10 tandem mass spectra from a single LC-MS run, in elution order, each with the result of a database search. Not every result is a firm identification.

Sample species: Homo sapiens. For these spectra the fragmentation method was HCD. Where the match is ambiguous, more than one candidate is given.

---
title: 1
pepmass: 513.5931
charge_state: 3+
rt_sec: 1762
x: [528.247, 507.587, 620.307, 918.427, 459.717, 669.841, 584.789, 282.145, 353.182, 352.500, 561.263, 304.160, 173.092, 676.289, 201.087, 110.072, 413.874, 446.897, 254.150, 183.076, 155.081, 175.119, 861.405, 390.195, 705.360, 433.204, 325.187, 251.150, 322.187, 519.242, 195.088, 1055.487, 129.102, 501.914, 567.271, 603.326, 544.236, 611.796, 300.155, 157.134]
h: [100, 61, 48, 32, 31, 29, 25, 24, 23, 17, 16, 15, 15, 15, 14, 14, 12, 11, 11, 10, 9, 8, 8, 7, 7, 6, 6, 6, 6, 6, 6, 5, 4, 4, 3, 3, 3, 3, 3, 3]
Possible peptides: {"EAVAIHGGKDQEER": "99%"}
Chemical formula: C63H103N21O24; Explained intensity: 90%; Neutral mass: 1537.757 Da
Annotation: 528.247 y(9)(2+) | 507.587 prec-H2O(3+) | 620.307 y(11)(2+) | 918.427 y(8) | 459.717 y(8)(2+) | 669.841 y(12)(2+) | 584.789 y(10)(2+) | 282.145 b(3)-H2O | 353.182 b(4)-H2O | 561.263 y(4) | 304.160 y(2) | 173.092 a(2) | 676.289 y(5) | 201.087 b(2) | 110.072 Imm-H | 413.874 y(11)(3+) | 446.897 y(12)(3+) | 183.076 b(2)-H2O | 175.119 y(1) | 861.405 y(7) | 705.360 y(13)(2+) | 433.204 y(3) | 251.150 int IH | 322.187 int AIH | 519.242 y(9)-H2O(2+) | 195.088 int HG | 1055.487 y(9) | 603.326 b(6)-H2O | 544.236 y(4)-NH3 | 611.796 y(11)-NH3(2+) | 300.155 b(3)

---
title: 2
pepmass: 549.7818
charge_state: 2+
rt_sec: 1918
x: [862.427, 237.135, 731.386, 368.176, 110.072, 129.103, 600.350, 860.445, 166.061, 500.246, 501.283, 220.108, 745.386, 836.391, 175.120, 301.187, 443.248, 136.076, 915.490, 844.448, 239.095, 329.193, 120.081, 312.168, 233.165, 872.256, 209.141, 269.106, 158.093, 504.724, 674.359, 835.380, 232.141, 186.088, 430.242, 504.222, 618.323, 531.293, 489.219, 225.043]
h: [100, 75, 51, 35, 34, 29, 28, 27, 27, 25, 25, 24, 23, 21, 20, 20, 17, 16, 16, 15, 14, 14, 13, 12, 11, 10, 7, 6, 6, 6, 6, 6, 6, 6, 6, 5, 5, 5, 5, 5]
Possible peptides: {"VHMMVATPGR": "99%"}
Chemical formula: C46H79N15O12S2; Explained intensity: 58%; Neutral mass: 1097.549 Da
Annotation: 862.427 y(8) | 237.135 b(2) | 731.386 y(7) | 368.176 b(3) | 110.072 Imm-H | 600.350 y(6) | 500.246 y(9)(2+) | 501.283 y(5) | 175.120 y(1) | 329.193 y(3) | 312.168 y(3)-NH3 | 209.141 a(2) | 269.106 int HM | 158.093 y(1)-NH3 | 232.141 y(2) | 430.242 y(4)

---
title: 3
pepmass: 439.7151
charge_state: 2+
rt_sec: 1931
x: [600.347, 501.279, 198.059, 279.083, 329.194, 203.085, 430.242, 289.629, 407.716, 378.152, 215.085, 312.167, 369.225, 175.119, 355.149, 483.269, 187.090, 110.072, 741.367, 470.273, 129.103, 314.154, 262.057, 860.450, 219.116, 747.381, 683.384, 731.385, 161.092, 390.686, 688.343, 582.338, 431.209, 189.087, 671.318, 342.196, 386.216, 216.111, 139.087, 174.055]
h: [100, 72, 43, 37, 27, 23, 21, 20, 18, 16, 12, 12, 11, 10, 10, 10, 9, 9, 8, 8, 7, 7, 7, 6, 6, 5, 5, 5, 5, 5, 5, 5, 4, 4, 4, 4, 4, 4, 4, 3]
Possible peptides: {"MM[Oxidation]VATPGR": "80%", "M[Oxidation]MVATPGR": "15%"}
Too few site-determining ions to place the modification firmly.
Neutral mass: 877.416 Da
Annotation, taking the likeliest candidate: 600.347 y(6) | 501.279 y(5) | 279.083 b(2) | 329.194 y(3) | 430.242 y(4) | 407.716 prec-CH4SO(2+) | 378.152 b(3) | 215.085 b(2)-CH4SO | 312.167 y(3)-NH3 | 175.119 y(1) | 483.269 y(5)-H2O | 314.154 b(3)-CH4SO | 747.381 y(7) | 683.384 y(7)-CH4SO | 582.338 y(6)-H2O

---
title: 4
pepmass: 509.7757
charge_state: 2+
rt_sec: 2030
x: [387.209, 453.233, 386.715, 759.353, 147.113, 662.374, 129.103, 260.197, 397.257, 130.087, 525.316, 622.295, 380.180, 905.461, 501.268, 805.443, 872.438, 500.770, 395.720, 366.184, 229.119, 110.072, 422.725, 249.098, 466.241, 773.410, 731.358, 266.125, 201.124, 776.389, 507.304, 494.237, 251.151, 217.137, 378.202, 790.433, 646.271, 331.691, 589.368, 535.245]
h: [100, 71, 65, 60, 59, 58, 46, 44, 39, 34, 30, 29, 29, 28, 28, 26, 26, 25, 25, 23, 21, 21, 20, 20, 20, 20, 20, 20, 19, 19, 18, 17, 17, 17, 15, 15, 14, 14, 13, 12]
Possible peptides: {"LDQHQHLK": "99%"}
Chemical formula: C44H71N15O13; Explained intensity: 80%; Neutral mass: 1017.537 Da
Annotation: 387.209 y(6)-NH3(2+) | 453.233 y(7)(2+) | 759.353 b(6) | 147.113 y(1) | 662.374 y(5) | 129.103 y(1)-H2O | 260.197 y(2) | 397.257 y(3) | 130.087 y(1)-NH3 | 525.316 y(4) | 622.295 b(5) | 380.180 b(6)(2+) | 905.461 y(7) | 501.268 prec-H2O(2+)+i | 872.438 b(7) | 500.770 prec-H2O(2+) | 395.720 y(6)(2+) | 229.119 b(2) | 110.072 Imm-H | 466.241 a(4) | 773.410 y(6)-NH3 | 731.358 a(6) | 266.125 int QH | 201.124 a(2) | 507.304 y(4)-H2O | 494.237 b(4) | 251.151 int HL | 790.433 y(6) | 331.691 y(5)(2+)

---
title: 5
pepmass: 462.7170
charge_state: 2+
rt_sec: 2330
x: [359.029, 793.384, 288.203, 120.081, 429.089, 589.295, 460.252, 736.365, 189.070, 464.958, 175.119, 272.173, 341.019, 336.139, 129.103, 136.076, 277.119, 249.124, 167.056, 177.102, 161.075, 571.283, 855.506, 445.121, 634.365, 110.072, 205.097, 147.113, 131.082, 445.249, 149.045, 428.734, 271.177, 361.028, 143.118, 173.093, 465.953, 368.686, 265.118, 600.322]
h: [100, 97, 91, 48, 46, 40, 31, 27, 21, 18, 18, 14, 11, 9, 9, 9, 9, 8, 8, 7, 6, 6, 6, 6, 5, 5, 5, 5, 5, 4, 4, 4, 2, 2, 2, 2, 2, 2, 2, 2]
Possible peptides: {"MGFEGDIR": "99%"}
Chemical formula: C39H61N11O13S; Explained intensity: 61%; Neutral mass: 923.419 Da
Annotation: 793.384 y(7) | 288.203 y(2) | 120.081 Imm-F | 589.295 y(5) | 460.252 y(4) | 736.365 y(6) | 189.070 b(2) | 175.119 y(1) | 336.139 b(3) | 277.119 int FE | 249.124 int FE-CO | 177.102 int GF-CO | 161.075 a(2) | 571.283 y(5)-H2O | 205.097 int GF | 271.177 y(2)-NH3 | 368.686 y(6)(2+)

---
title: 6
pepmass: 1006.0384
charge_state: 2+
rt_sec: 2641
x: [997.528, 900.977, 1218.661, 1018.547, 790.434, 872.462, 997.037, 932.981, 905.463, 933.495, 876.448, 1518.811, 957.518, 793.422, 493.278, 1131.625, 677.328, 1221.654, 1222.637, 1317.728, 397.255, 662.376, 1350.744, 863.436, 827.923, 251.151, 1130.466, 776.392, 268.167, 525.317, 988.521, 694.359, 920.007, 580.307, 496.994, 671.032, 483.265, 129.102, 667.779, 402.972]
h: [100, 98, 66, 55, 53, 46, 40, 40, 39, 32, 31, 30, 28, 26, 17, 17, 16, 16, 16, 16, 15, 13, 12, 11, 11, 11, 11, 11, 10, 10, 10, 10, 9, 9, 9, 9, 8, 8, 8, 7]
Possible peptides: {"PLGPQSNVSLLDQHQHLK": "99%"}
Chemical formula: C88H143N27O27; Explained intensity: 86%; Neutral mass: 2010.062 Da
Annotation: 997.528 prec-NH3(2+) | 900.977 y(16)(2+) | 1218.661 y(10) | 1018.547 y(8) | 790.434 y(6) | 872.462 y(15)(2+) | 997.037 prec-H2O(2+) | 932.981 b(17)(2+) | 905.463 y(7) | 876.448 b(16)(2+) | 1518.811 y(13) | 957.518 y(17)(2+) | 793.422 b(8) | 493.278 b(5) | 1131.625 y(9) | 677.328 b(7)-NH3 | 1221.654 b(12) | 1317.728 y(11) | 397.255 y(3) | 662.376 y(5) | 863.436 b(9)-NH3 | 251.151 int HL | 776.392 b(8)-NH3 | 268.167 b(3) | 525.317 y(4) | 694.359 b(7) | 580.307 b(6) | 129.102 y(1)-H2O

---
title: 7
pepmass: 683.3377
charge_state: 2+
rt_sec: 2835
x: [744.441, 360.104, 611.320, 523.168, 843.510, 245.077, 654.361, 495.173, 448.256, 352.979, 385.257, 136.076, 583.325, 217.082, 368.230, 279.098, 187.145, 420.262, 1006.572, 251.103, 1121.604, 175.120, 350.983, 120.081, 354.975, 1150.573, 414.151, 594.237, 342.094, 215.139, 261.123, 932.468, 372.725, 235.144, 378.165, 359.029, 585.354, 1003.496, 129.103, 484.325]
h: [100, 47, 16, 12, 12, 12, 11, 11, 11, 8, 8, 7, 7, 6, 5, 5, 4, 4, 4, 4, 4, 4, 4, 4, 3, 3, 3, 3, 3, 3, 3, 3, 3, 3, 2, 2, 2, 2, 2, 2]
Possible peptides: {"DEDYVPYVPLR": "99%"}
Chemical formula: C63H92N14O20; Explained intensity: 72%; Neutral mass: 1364.661 Da
Annotation: 744.441 y(6) | 360.104 b(3) | 523.168 b(4) | 843.510 y(7) | 245.077 b(2) | 495.173 a(4) | 385.257 y(3) | 136.076 Imm-Y | 217.082 a(2) | 368.230 y(3)-NH3 | 279.098 int DY | 1006.572 y(8) | 251.103 int DY-CO | 1121.604 y(9) | 175.120 y(1) | 342.094 b(3)-H2O | 261.123 int PY | 372.725 y(6)(2+) | 378.165 int DYV | 484.325 y(4)

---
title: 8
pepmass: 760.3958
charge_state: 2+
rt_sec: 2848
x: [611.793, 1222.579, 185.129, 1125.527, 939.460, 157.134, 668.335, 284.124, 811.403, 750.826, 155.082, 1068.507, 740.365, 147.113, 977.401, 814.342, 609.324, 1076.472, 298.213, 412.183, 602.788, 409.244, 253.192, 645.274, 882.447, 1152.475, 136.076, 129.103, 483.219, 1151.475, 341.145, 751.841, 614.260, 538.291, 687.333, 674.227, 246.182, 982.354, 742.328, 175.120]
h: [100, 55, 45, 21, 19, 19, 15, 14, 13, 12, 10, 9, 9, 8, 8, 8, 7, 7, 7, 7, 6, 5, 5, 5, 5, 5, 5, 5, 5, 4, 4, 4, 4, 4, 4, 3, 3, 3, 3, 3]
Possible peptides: {"ALLPGEGAAMAEYVK": "99%"}
Chemical formula: C68H110N16O21S; Explained intensity: 83%; Neutral mass: 1518.777 Da
Annotation: 611.793 y(12)(2+) | 1222.579 y(12) | 185.129 b(2) | 1125.527 y(11) | 939.460 y(9) | 157.134 a(2) | 668.335 y(13)(2+) | 284.124 int PGE | 811.403 y(7) | 155.082 int PG | 1068.507 y(10) | 740.365 y(6) | 147.113 y(1) | 609.324 y(5) | 298.213 b(3) | 412.183 int PGEGA | 602.788 y(12)-H2O(2+) | 409.244 y(3) | 882.447 y(8) | 136.076 Imm-Y | 129.103 y(1)-H2O | 483.219 int PGEGAA | 341.145 int PGEG | 538.291 y(4) | 246.182 y(2)

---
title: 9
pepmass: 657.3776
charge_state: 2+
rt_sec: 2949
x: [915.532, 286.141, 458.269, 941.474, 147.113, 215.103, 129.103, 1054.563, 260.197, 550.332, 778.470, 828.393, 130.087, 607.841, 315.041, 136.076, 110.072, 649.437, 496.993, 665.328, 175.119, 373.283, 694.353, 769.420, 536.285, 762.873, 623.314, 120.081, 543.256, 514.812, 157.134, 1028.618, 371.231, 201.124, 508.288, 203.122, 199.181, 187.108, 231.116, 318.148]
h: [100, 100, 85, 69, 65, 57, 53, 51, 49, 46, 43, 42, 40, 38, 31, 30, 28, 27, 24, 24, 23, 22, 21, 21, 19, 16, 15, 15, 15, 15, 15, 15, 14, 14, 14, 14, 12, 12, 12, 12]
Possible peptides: {"VDAIHEYLLLK": "99%"}
Chemical formula: C62H100N14O17; Explained intensity: 80%; Neutral mass: 1312.741 Da
Annotation: 915.532 y(7) | 286.141 b(3) | 458.269 y(7)(2+) | 941.474 b(8) | 147.113 y(1) | 215.103 b(2) | 129.103 y(1)-H2O | 1054.563 b(9) | 260.197 y(2) | 550.332 y(9)(2+) | 778.470 y(6) | 828.393 b(7) | 130.087 y(1)-NH3 | 607.841 y(10)(2+) | 136.076 Imm-Y | 110.072 Imm-H | 649.437 y(5) | 665.328 b(6) | 373.283 y(3) | 536.285 b(5) | 543.256 int IHEY | 514.812 y(8)(2+) | 1028.618 y(8) | 508.288 a(5) | 187.108 a(2)

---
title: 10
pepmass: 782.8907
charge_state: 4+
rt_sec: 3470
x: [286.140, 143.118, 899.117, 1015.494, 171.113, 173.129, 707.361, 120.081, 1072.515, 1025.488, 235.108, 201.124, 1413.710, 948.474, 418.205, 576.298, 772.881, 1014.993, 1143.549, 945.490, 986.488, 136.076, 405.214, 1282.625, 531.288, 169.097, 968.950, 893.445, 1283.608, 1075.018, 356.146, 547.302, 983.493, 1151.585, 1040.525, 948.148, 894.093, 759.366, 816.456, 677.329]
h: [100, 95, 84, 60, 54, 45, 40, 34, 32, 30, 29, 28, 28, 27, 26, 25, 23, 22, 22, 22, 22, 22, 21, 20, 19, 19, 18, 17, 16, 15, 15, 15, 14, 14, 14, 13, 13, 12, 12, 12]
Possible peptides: {"GLDFPAIQHVINYDM[Oxidation]PEEIENYVHRI": "60%"}
Neutral mass: 3127.534 Da
Annotation: 286.140 b(3) | 143.118 a(2) | 171.113 b(2) | 120.081 Imm-F | 1413.710 y(23)-NH3(2+) | 948.474 y(23)(3+) | 136.076 Imm-Y | 356.146 int PEE | 547.302 int PAIQH